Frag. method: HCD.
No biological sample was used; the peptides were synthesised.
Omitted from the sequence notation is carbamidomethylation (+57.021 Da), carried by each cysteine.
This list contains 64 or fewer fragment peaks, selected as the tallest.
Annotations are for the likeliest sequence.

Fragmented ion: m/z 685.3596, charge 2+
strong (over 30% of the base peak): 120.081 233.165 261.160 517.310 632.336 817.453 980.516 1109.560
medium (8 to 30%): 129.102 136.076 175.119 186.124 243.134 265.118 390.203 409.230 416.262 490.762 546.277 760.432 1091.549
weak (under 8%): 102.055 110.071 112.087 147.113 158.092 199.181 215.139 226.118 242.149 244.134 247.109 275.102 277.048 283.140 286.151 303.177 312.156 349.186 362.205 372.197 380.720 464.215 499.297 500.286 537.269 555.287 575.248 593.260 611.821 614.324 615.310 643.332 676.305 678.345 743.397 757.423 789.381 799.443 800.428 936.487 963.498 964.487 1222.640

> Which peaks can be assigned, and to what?
102.055 imm(E); 112.087 imm(R-NH3); 120.081 imm(F); 136.076 imm(Y); 158.092 y1-NH3; 175.119 y1; 186.124 int(GK); 215.139 int(TL); 233.165 a2; 242.149 int(LQ); 243.134 int(LE); 261.160 b2; 286.151 y2-NH3; 303.177 y2; 349.186 int(YGK); 362.205 a3; 380.720 y6(2+); 390.203 b3; 409.230 y7(2+); 416.262 y3; 464.215 int(YGKD); 490.762 y8(2+); 499.297 y4-H2O; 500.286 y4-NH3; 517.310 y4; 546.277 y9-H2O(2+); 555.287 y9(2+); 611.821 y10(2+); 614.324 y5-H2O; 615.310 y5-NH3; 632.336 y5; 760.432 y6; 799.443 y7-H2O; 800.428 y7-NH3; 817.453 y7; 963.498 y8-NH3; 980.516 y8; 1091.549 y9-H2O; 1109.560 y9; 1222.640 y10

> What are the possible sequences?
1. FLEYGKDTLQR | 99%

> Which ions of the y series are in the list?
y1, y2, y3, y4, y5, y6, y7, y8, y9 and y10.

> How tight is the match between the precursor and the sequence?
The m/z should be 685.3592 in theory, so the error is +0.6 ppm.

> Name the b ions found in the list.
b2 and b3.

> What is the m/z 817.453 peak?
The m/z 817.453 peak is y7, meaning the last 7 residues (GKDTLQR), charge 1+.